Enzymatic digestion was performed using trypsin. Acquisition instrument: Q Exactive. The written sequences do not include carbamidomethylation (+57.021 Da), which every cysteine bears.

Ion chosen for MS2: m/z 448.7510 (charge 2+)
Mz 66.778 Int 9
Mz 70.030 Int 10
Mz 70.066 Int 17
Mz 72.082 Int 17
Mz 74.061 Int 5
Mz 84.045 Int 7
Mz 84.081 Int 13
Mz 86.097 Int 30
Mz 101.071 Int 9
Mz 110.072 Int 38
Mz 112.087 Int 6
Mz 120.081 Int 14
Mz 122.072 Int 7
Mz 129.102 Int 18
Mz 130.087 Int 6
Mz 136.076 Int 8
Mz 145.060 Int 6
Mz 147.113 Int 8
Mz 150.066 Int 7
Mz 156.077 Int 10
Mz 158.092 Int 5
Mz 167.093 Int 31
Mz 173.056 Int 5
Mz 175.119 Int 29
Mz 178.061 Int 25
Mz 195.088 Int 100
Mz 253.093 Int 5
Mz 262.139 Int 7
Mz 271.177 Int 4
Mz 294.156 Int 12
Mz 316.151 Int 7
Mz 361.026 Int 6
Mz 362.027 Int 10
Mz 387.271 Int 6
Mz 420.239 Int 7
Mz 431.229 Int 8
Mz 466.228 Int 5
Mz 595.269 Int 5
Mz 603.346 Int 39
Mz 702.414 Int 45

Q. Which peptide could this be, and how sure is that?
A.
  GHVSEVIR, probability 99%

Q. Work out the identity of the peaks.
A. y1 (175.119) | y3 (387.271) | y5 (603.346) | y6 (702.414) | y7++ (420.239) | b2 (195.088) | b3 (294.156) | y1-NH3 (158.092) | y2-NH3 (271.177) | a2 (167.093) | internal VSE (316.151) | imm(V) (72.082) | imm(E-H2O) (84.045) | imm(L/I) (86.097) | imm(H) (110.072) | imm(R-NH3) (112.087)

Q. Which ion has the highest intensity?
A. Assignment for m/z 195.088: b2, i.e. the first 2 residues (GH), charge 1+.